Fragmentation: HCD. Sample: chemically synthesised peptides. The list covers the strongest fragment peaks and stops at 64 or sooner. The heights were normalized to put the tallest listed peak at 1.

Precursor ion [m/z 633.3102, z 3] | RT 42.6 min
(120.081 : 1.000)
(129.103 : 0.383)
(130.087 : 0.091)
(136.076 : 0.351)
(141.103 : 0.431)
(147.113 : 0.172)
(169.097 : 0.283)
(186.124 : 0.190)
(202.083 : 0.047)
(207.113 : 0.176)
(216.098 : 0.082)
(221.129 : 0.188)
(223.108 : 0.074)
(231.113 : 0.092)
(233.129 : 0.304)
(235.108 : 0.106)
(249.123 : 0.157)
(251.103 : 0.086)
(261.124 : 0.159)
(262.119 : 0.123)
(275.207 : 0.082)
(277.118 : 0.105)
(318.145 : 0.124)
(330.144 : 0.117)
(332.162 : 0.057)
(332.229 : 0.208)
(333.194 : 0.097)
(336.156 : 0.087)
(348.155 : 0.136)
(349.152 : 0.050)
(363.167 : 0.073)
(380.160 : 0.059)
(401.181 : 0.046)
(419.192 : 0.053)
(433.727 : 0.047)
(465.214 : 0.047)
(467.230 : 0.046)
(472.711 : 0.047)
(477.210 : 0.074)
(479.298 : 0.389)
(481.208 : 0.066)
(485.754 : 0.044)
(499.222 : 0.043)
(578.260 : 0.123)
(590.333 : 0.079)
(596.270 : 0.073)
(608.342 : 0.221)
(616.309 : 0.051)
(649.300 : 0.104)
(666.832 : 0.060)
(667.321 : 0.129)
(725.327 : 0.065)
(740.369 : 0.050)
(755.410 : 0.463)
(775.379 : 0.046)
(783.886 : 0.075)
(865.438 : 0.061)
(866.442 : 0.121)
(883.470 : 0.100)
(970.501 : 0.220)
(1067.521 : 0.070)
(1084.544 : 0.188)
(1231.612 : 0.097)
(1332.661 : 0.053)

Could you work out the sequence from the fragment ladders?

Precursor m/z 633.3102, charge 3+, neutral mass 1896.909 Da.

y ladder (C-terminus first), start = water + proton (19.018):
y1 147.113: +128.095 = K
y2 275.207: +128.094 = K
y3 332.229: +57.022 = G
y4 479.298: +147.069 = F
y5 608.342: +129.044 = E
y6 755.410: +147.068 = F
y7 883.470: +128.060 = Q
y8 970.501: +87.031 = S
y9 1084.544: +114.043 = N
y10 1231.612: +147.068 = F
y11 1332.661: +101.049 = T
Mass difference, last y ion to MH+: 565.26 = an unread stretch

b fragments, read from the N-terminus, starting with one proton (1.007):
b2 169.097: +168.090 = a gap that fits A + P (order open)
b3 332.162: +163.065 = Y
b4 419.192: +87.030 = S

Across the two ladders, b 419.192 to the complement of y 1332.661: 147.07 = F

That gives <168.090>YSFTFNSQFEFGKK; these steps do not settle the rest.

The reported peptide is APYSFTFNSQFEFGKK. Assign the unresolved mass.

AP weighs 168.090, for the gap of 168.090.
Peptide mass: 1896.905 Da (calculated).

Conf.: secure, 99%
Annotation:
- 120.081: imm(F)
- 129.103: y1-H2O
- 130.087: y1-NH3
- 136.076: imm(Y)
- 141.103: a2
- 147.113: y1
- 169.097: b2
- 186.124: internal GK
- 202.083: internal NS
- 207.113: internal SF-CO
- 216.098: internal SQ
- 221.129: internal FT-CO
- 223.108: internal YS-CO
- 231.113: internal FT-H2O
- 233.129: internal PY-CO
- 235.108: internal SF
- 249.123: internal FT
- 251.103: internal YS
- 261.124: internal PY
- 262.119: internal FN
- 275.207: y2
- 277.118: internal FE
- 318.145: internal SFT-H2O
- 330.144: internal PYS-H2O
- 332.162: b3
- 332.229: y3
- 333.194: internal FGK
- 336.156: internal SFT
- 348.155: internal PYS
- 349.152: internal FNS
- 363.167: internal TFN
- 401.181: b4-H2O
- 419.192: b4
- 433.727: y7-NH3²⁺
- 477.210: internal FNSQ
- 479.298: y4
- 481.208: internal FEFG
- 485.754: y8²⁺
- 499.222: internal YSFT
- 590.333: y5-H2O
- 596.270: internal PYSFT
- 608.342: y5
- 616.309: y10²⁺
- 649.300: b6-H2O
- 666.832: y11²⁺
- 740.369: y12²⁺
- 755.410: y6
- 783.886: y13²⁺
- 866.442: y7-NH3
- 883.470: y7
- 970.501: y8
- 1067.521: y9-NH3
- 1084.544: y9
- 1231.612: y10
- 1332.661: y11